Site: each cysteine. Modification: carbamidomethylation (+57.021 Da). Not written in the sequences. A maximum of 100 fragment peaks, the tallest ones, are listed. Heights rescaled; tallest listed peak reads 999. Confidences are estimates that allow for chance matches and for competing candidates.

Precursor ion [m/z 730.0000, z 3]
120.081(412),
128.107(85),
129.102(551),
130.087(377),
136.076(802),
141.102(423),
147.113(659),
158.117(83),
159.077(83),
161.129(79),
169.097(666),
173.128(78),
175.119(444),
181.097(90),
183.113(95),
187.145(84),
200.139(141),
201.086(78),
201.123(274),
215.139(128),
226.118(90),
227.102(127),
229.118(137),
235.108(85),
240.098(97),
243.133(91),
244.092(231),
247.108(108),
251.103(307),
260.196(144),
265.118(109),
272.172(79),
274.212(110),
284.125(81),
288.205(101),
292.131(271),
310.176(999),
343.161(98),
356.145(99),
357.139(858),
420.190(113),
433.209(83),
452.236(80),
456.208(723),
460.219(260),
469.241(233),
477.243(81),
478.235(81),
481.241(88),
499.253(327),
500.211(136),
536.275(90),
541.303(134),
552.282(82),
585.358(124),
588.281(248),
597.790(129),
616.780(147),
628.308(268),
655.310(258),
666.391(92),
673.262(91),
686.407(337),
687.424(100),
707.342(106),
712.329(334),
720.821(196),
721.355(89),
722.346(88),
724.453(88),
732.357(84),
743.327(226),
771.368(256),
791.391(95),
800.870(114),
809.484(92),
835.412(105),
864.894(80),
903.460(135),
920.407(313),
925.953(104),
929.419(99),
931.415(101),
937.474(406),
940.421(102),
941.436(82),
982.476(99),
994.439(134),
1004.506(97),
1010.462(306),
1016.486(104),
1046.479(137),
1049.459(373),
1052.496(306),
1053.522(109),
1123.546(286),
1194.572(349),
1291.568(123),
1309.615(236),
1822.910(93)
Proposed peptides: {"PAYQQYQDAAN(deam)NLREDYK": "near certain"}
Mods: deamidation on N11
Molecular formula: C95H138N26O34
Theoretical neutral mass: 2186.9869 Da
Intensity explained: 42%
Bond coverage: 10 of 17
Protein match: Protein disulfide-isomerase A4 (PDIA4, P13667)
Protein's organism: Homo sapiens
Order taken from the database: P1-A2, Y3-Q4, Y6-Q7, N12-D16
Peak labels: y1 (147.113), y2 (310.176), y7 (937.474), y7^2+ (469.241), y8 (1052.496), y9 (1123.546), y10 (1194.572), y10^2+ (597.790), y11 (1309.615), y11^2+ (655.310), y13^2+ (800.870), y14^2+ (864.894), y16^2+ (1010.462), b2 (169.097), b4 (460.219), b5 (588.281), b8 (994.439), y1-H2O (129.102), y1-NH3 (130.087), y11-H2O (1291.568), y15-NH3^2+ (920.407), b16-NH3^2+ (931.415), a2 (141.102), int N(deam)NL (343.161), int YQQ (420.190), immonium Y (136.076)

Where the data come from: The sample comes from Homo sapiens. Conditions of this sample: run type: fraction series; strain: HEK293; material: cells; dose: 250 µg peptide; fraction: 01. Precursor fragmentation: HCD.